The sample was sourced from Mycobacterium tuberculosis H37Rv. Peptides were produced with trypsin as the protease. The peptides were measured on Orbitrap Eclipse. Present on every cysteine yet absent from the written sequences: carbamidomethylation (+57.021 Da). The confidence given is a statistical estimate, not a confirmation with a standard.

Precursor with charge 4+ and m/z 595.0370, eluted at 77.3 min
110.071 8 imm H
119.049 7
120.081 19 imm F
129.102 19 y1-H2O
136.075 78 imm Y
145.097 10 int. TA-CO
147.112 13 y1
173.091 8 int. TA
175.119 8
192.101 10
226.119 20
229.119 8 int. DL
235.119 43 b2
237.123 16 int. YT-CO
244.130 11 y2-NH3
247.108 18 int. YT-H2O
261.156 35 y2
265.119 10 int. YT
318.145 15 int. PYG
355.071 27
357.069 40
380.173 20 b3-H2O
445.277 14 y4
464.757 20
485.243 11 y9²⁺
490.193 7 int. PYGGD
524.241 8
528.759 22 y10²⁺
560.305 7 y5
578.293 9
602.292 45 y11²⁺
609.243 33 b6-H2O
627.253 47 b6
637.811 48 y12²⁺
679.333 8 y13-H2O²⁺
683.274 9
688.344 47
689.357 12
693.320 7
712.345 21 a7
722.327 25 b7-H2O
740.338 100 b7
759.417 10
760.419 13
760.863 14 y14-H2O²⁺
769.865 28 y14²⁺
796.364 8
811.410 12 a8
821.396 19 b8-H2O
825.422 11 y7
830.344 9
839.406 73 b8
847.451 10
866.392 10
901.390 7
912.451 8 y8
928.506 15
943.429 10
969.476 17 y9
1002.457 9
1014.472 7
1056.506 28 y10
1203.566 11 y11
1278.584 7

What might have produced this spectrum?
HPYGGDLVYTAFSGSHQDAINK (confidence 99%)

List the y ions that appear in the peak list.
y1, y2, y4, y5, y7, y8, y9, y10, y11, y12 and y14.